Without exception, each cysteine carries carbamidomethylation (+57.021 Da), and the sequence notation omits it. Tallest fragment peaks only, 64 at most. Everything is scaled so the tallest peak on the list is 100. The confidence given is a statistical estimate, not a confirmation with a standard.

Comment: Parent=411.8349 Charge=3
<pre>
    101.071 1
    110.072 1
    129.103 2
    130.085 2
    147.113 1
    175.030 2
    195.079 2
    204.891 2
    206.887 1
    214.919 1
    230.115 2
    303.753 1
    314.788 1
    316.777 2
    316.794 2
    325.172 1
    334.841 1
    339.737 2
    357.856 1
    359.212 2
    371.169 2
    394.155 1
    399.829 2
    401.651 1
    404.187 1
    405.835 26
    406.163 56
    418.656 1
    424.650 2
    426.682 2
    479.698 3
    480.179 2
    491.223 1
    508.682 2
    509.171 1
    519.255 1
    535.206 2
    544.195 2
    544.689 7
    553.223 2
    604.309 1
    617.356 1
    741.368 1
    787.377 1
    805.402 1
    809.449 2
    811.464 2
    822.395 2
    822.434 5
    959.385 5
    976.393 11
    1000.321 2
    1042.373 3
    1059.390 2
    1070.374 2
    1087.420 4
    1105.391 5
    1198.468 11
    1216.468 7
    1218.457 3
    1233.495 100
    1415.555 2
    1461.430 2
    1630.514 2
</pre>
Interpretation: unassigned

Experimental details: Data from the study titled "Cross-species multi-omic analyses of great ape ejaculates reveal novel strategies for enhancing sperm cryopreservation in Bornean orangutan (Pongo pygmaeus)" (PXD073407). The study's record names Pan troglodytes and Pongo pygmaeus. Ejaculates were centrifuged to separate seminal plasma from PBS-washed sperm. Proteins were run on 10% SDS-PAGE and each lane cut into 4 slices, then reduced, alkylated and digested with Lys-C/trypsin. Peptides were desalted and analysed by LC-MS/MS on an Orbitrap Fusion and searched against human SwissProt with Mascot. The sample: material: seminal plasma. Proteolysis was carried out with trypsin. The data come from Orbitrap Fusion.